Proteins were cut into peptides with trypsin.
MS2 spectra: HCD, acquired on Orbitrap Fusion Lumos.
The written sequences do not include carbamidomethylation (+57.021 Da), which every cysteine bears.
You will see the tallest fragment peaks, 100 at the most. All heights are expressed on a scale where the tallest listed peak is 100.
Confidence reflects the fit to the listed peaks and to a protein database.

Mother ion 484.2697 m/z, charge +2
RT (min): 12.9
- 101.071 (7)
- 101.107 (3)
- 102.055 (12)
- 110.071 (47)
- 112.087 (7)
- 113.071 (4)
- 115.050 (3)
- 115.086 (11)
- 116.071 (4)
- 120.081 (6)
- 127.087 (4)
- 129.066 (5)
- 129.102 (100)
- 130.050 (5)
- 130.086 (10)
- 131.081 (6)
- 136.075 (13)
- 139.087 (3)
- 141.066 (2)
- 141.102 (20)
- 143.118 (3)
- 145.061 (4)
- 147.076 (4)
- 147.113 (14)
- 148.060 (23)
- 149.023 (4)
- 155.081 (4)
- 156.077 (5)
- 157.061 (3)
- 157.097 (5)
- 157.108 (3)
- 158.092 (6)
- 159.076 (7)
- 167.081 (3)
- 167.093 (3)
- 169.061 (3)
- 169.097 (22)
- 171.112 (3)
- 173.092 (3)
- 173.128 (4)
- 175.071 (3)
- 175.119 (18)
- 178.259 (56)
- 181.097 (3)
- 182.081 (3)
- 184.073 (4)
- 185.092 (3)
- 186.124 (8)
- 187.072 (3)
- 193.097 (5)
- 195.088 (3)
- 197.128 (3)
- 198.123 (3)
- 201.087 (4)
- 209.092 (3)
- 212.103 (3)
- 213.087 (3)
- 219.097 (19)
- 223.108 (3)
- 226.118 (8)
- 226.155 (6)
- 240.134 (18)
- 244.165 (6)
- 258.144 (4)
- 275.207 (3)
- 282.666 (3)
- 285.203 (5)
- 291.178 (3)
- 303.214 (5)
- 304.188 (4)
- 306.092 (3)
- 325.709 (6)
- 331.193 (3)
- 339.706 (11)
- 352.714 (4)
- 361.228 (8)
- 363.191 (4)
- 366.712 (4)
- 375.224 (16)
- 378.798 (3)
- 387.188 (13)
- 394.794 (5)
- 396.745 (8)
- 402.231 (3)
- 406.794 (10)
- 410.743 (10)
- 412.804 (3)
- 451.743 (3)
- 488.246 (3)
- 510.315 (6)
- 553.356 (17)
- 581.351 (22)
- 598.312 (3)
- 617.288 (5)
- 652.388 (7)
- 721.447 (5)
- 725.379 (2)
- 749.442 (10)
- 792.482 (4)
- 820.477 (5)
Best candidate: RKPQAPAAE (prob. 99%)
Formula: C41H70N14O13
Calculated mass: 966.5247 Da
Mass error: +0.2 ppm
Explained intensity: 29%
Cleavages seen: 6 of 8
Precursor neutral mass: 966.525 Da
Residues the ladder does not order: R1-K2, P3-Q4
Fragment annotation: [(101.071, "imm(Q)"), (101.107, "imm(K)"), (102.055, "imm(E)"), (112.087, "imm(R-NH3)"), (130.050, "y1-H2O"), (148.060, "y1"), (201.087, "y2-H2O"), (219.097, "y2"), (240.134, "int(APA)"), (282.666, "b5-NH3 2+"), (285.203, "b2"), (291.178, "b5 2+"), (331.193, "b6-NH3 2+"), (339.706, "b6 2+"), (366.712, "b7-NH3 2+"), (375.224, "b7 2+"), (387.188, "y4"), (402.231, "b8-NH3 2+"), (410.743, "b8 2+"), (510.315, "b4"), (553.356, "a5"), (581.351, "b5"), (721.447, "a7"), (749.442, "b7"), (792.482, "a8"), (820.477, "b8")]